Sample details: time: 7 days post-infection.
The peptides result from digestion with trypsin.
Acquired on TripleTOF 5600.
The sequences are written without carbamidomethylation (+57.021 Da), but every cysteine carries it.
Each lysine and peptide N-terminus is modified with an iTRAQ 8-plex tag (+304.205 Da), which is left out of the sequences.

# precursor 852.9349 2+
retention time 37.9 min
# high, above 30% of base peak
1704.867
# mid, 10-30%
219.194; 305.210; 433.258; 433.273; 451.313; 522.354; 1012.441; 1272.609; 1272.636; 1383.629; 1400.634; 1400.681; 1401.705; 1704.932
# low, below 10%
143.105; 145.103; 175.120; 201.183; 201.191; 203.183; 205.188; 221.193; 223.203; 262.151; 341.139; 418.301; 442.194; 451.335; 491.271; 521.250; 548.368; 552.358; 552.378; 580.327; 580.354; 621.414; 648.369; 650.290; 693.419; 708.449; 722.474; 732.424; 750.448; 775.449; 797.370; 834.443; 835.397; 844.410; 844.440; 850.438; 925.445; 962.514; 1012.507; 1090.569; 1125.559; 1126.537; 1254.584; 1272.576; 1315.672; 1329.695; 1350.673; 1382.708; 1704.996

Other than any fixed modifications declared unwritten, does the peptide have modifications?
No, none to report.

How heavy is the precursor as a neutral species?
By the relation M = (m/z − 1.00728) × 2, M is 1703.855 Da.

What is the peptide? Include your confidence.
QFLSQFEMQSR
Posterior probability: 99%

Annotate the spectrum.
175.120	y1
262.151	y2
433.273	b1
521.250	y4
650.290	y5
693.419	b3
797.370	y6
844.410	p-NH3++
1012.441	y8
1254.584	y10-H2O
1272.609	y10
1315.672	b8
1704.867	p